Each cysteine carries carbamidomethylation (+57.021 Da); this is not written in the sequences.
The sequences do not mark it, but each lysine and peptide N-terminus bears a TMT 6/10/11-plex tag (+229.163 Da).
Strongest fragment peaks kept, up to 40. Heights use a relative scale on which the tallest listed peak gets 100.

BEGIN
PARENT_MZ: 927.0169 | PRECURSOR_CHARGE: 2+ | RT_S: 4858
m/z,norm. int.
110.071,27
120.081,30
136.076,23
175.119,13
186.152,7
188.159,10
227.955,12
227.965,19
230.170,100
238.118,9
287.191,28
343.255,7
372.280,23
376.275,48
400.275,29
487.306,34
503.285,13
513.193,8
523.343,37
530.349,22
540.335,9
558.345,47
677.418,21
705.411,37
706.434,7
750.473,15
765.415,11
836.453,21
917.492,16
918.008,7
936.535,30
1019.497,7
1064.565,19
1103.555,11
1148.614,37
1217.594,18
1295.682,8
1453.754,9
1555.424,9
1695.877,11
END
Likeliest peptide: GISAFPDGENIFK (secure, 99%)
Modified residues: only the fixed ones; Formula: C80[13C]8H135N17[15N]2O24; Calculated monoisotopic mass: 1852.0136 Da; Error: +3.0 ppm; Matched intensity: 74%; Cleavages seen: 10 of 12; Taxon: Drosophila melanogaster; Residues the ladder does not order: P6-D7, G8-E9
Ion assignments: 120.08 (immonium F), 230.17 (tag ion), 287.19 (b1), 372.28 (a2), 376.28 (y1), 400.28 (b2), 487.31 (b3), 513.19 (internal PDGEN), 523.34 (y2), 530.35 (a4), 540.34 (b4-18), 558.35 (b4), 677.42 (a5), 705.41 (b5), 750.47 (y4), 917.49 (b7), 918.01 (precursor-18^2), 936.54 (y6), 1103.56 (b9), 1148.61 (y8), 1217.59 (b10), 1295.68 (y9), 1453.75 (y11)

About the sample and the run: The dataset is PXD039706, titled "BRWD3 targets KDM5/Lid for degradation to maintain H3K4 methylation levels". Biological source: Drosophila melanogaster. Sample details: material: embryos; time: 18-24 h after egg laying; extract: anti-HA immunoprecipitation; mixed conditions: BRWD3-HA IP and Oregon-R control IP, 3 replicates each. Digestion: trypsin. For these measurements the instrument was Orbitrap Fusion and fragmentation was done by HCD.